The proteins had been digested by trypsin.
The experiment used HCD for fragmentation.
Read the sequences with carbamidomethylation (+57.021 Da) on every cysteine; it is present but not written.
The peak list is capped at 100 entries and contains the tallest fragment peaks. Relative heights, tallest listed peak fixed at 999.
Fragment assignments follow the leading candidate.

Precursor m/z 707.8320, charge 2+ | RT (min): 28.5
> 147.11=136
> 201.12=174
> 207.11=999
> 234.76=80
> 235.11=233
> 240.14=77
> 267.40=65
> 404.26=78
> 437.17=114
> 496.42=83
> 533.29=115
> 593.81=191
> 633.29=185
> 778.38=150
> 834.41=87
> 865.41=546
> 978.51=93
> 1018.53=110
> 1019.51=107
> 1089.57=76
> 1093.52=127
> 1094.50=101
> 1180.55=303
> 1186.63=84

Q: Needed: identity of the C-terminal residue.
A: The residue is lysine (K).

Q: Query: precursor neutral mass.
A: Evaluating 2 × (m/z − 1.00728) gives 1413.649 Da.

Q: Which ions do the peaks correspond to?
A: 147.11 [y1 +K]; 404.26 [y4 +GSL]; 533.29 [y5 +E]; 778.38 [y7 +NM]; 865.41 [y8 +S]; 978.51 [y9 +I]; 1093.52 [y10 +D]; 1180.55 [y11 +S]; 235.11 [b2 +SF]; 437.17 [b4 +SD]; 207.11 [a2]; 201.12 [internal IS]

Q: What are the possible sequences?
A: SFSDISNMEGSLK - 99%